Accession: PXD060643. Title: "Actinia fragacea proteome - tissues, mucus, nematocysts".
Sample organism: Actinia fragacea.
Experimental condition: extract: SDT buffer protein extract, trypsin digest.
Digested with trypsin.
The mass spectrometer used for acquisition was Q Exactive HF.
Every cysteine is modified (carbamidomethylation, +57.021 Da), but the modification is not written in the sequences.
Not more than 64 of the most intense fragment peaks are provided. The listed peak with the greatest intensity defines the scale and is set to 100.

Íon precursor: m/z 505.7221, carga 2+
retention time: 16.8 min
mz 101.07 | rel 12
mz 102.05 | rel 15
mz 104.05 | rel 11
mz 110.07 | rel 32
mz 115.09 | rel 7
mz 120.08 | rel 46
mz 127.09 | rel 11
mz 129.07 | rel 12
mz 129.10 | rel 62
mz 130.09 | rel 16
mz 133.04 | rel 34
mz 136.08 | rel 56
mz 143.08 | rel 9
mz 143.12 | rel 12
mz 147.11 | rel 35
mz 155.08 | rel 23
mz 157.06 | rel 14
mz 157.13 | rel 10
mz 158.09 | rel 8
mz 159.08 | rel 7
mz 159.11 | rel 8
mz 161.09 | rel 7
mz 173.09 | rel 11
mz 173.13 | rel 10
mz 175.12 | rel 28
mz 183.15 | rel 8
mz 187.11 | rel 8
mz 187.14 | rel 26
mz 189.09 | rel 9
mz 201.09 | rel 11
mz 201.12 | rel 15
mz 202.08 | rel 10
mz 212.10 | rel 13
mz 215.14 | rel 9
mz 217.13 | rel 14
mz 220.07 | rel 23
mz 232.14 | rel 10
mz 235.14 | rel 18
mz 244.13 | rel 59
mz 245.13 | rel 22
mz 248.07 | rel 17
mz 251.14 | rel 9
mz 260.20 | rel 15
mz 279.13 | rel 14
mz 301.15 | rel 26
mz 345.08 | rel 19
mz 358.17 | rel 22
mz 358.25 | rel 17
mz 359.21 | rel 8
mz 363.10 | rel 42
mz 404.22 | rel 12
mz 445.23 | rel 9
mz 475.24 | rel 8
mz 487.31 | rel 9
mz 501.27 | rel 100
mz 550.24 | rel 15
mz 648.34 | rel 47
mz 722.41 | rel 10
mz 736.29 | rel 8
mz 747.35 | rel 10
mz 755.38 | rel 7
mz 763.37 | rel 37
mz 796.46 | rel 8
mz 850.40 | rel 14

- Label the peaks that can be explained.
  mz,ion
501.27,y5
648.34,y6
120.08,immonium F
363.10,b3
763.37,y7
133.04,a1
175.12,y1
220.07,a2
345.08,b3-H2O
248.07,b2
850.40,y8
404.22,y4
251.14,y5++
158.09,y1-NH3

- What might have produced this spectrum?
  CSDFPAGTR
P(correct): 0.99

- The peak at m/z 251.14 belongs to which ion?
  The peak at m/z 251.14 is y5++: the last 5 residues (PAGTR), charge 2+.

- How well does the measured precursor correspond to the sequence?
  Calculated m/z: 505.7216; error: +0.9 ppm.

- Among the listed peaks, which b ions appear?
  b2 and b3.

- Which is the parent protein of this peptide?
  Uncharacterized protein LOC116299648 (LOC116299648, A0A6P8IDF1, Actinia tenebrosa), residues 87 to 95.